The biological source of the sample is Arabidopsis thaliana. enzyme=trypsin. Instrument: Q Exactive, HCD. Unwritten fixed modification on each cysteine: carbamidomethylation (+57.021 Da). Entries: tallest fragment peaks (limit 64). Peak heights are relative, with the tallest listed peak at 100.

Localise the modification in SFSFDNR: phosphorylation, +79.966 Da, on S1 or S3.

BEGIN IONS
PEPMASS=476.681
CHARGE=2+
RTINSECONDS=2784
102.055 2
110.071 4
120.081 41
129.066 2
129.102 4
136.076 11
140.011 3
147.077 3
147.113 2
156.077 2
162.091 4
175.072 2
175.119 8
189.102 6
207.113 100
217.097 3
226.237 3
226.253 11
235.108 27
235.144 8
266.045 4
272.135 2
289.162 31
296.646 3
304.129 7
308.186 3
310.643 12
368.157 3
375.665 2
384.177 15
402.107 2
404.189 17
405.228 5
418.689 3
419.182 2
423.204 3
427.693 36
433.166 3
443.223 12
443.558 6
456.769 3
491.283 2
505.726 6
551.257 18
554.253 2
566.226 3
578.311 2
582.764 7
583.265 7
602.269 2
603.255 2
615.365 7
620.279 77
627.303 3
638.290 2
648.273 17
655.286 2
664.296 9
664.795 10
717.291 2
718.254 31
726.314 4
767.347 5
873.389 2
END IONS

So it is S3: SFS[+79.9663]FDNR. With the modification on S3 there is a fit to b2 at 235.108, y6^2 at 433.166 and y5 at 718.254; with it on S1 there is not.

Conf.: secure, 99%
Identified fragments: imm(F) (120.081), y1 (175.119), a2 (207.113), b2-H2O (217.097), b2 (235.108), y2-NH3 (272.135), y2 (289.162), b3-H3PO4 (304.129), y5-H3PO4^2 (310.643), y6-H3PO4^2 (384.177), b3 (402.107), y3 (404.189), parent-H3PO4^2 (427.693), y6^2 (433.166), y4 (551.257), b5-H3PO4 (566.226), y5-H3PO4 (620.279), y5 (718.254), y6-H3PO4 (767.347)